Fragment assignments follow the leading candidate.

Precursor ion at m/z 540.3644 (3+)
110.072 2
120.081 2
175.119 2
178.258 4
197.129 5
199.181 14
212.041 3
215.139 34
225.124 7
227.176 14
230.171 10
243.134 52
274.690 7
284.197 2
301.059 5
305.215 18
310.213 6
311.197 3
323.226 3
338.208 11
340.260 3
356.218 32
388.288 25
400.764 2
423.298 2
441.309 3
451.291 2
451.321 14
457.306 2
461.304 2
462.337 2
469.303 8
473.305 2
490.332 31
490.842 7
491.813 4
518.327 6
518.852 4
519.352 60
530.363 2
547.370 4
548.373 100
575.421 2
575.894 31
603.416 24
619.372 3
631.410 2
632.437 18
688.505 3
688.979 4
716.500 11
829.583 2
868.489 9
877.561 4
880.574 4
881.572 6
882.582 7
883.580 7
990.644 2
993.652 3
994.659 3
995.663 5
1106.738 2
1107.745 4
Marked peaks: 199.18 (int LI-CO), 215.14 (a2), 225.12 (b2-H2O), 227.18 (int LI), 243.13 (b2), 274.69 (y2^2), 284.20 (int LLG), 305.22 (cleaved tag), 338.21 (b3-H2O), 340.26 (int LIL), 356.22 (b3), 441.31 (a4), 451.29 (b4-H2O), 451.32 (y1), 462.34 (int GK[TMTpro]-CO), 469.30 (b4), 490.33 (int GK[TMTpro]), 490.84 (y3^2), 519.35 (y4^2), 530.36 (y2-H2O), 548.37 (y2), 575.89 (y5^2), 603.42 (int LGK[TMTpro]), 632.44 (y6^2), 688.98 (y7^2), 716.50 (int LLGK[TMTpro])
Candidate: ELILLGK[TMTpro]PK[TMTpro] (0.99)
Modifications: a TMTpro tag on K7 and a TMTpro tag on K9; Chemical formula: C64[13C]14H137N13[15N]4O18; Monoisotopic mass: 1618.0679 Da; Precursor error: +2.2 ppm; Share of listed intensity explained: 76%; Backbone bonds with an ion: 7 of 8; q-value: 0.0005; Protein: Transcription factor A, mitochondrial (Tfam, P40630); Residues: 147-155; Order taken from the database: E1-L2

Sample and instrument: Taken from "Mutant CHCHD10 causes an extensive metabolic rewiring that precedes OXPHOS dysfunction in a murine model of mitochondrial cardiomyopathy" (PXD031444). Species: Mus musculus. Experimental condition: material: heart. The protein sample was treated with trypsin for digestion. Run on Orbitrap Fusion Lumos, fragmented with HCD.